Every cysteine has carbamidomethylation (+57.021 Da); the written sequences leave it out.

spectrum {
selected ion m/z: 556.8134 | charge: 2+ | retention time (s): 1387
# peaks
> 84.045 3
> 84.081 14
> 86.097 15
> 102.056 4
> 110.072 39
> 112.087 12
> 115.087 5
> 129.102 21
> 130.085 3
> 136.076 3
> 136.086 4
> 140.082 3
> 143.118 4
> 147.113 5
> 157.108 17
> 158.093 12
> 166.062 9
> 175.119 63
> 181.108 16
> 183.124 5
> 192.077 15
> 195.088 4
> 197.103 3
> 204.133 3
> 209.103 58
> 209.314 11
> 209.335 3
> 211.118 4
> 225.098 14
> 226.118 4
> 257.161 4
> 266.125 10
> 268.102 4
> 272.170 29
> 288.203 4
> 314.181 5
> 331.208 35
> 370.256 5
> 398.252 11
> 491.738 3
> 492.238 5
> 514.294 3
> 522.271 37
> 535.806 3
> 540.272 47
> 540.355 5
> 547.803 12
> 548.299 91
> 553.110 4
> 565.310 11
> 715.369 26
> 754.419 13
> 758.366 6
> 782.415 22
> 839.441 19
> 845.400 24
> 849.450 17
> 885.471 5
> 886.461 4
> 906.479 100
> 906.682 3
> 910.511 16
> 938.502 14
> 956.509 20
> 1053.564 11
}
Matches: {"RAGLPASEGVR": "very strong, 99%"}
Modifications: none; Chemical formula: C46H81N17O15; Monoisotopic mass: 1111.6098 Da; Share of listed intensity explained: 42%; Backbone bonds with an ion: 6 of 10; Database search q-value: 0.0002; Source protein: Chaperone protein HtpG (htpG, A0AAW3MNB6); Position in protein: 142-152; Neutral mass: 1111.612 Da; Residues whose order the peaks leave open: G3-L4, P5-E8
Labelled peaks:
Imm-E-H2O	84.045
Imm-L/I	86.097
Imm-E	102.056
Imm-R-NH3	112.087
y1-H2O	157.108
y1-NH3	158.093
y1	175.119
b2-NH3	211.118
y2-NH3	257.161
y3-NH3	314.181
y3	331.208
a4	370.256
b4	398.252
p-H2O++	547.803
p-NH3++	548.299
y7	715.369
a8	754.419
b8	782.415
b9	839.441
y9	885.471
a10	910.511
b10	938.502
y10	956.509

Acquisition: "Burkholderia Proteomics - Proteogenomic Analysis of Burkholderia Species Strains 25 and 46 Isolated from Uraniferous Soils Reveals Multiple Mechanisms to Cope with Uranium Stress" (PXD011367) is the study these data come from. The specimen is from Burkholderia sp. H5.7(2011). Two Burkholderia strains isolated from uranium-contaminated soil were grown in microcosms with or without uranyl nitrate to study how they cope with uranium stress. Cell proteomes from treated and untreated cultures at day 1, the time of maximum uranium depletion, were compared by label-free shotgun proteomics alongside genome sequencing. Sample conditions: strain: SRS-46; genome: SAMN08567954; material: cells; treatment: uranyl nitrate; dose: 1000 µM uranium; time: 1 day; medium: 4 M medium with 0.04% yeast extract. Digestion was done with trypsin. Instrument | Q Exactive.